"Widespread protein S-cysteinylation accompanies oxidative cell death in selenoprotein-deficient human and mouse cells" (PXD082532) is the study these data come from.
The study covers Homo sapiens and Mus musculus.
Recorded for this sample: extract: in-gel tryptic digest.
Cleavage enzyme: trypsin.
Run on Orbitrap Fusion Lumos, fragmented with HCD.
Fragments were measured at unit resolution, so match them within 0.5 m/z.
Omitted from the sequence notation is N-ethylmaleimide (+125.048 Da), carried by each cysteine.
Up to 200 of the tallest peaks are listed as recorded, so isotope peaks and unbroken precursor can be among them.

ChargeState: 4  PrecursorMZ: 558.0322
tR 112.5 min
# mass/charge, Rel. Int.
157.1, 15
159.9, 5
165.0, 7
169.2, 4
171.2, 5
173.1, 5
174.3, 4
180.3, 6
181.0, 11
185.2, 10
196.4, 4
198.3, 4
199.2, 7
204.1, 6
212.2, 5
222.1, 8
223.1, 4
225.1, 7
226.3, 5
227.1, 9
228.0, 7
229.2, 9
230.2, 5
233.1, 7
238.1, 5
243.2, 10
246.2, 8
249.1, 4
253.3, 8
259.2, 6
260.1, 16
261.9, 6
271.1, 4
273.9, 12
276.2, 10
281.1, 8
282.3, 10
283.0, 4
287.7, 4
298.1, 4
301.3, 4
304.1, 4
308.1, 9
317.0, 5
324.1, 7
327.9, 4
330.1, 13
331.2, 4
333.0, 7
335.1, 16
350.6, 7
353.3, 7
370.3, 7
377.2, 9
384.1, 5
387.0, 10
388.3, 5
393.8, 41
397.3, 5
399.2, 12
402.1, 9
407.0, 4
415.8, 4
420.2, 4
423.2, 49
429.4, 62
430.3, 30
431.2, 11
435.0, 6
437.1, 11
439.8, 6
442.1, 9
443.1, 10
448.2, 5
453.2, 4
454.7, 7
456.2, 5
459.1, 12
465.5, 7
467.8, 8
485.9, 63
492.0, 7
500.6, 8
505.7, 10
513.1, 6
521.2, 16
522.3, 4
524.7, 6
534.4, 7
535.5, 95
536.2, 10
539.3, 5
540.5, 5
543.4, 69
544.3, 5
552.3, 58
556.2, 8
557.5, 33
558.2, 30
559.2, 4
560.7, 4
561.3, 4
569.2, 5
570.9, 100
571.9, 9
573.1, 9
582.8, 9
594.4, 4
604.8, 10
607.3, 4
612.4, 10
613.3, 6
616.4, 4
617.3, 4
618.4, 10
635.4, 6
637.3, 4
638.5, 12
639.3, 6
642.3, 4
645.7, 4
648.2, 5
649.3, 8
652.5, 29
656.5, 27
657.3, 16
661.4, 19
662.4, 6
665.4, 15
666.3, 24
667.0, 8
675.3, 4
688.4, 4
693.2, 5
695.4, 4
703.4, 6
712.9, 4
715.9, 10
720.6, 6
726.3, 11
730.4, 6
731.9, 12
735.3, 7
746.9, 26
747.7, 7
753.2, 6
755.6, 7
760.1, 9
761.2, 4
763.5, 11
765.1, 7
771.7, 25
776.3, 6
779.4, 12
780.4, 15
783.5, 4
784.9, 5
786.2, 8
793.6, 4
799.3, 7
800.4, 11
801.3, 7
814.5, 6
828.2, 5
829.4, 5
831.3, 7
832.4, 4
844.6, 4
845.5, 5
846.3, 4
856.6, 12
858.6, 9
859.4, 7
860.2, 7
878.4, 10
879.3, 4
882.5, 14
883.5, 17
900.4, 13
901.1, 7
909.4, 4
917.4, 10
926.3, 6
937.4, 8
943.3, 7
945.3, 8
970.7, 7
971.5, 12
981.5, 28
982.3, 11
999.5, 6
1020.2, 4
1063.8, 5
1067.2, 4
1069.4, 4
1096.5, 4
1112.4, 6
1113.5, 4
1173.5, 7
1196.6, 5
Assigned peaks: 157.1 = y1-H2O, 276.2 = y2, 387.0 = b3, 393.8 = b6 2+, 423.2 = y3, 429.4 = b7 2+, 485.9 = b8 2+, 535.5 = b9 2+, 552.3 = y4, 570.9 = b10 2+, 649.3 = b5, 652.5 = b11 2+, 665.4 = y5, 726.3 = b12 2+, 779.4 = y6, 786.2 = b6
Candidates, best first:
  RN[Deamidated]DYVHALVAYFNIEFTR (0.95)
Mods: deamidation on N2 | Calculated monoisotopic mass: 2228.1015 Da | Mass error: -0.8 ppm | Cleavages seen: 13 of 17 | Neutral mass: 2228.100 Da | Order taken from the database: R1-D3, Y4-V5, T17-R18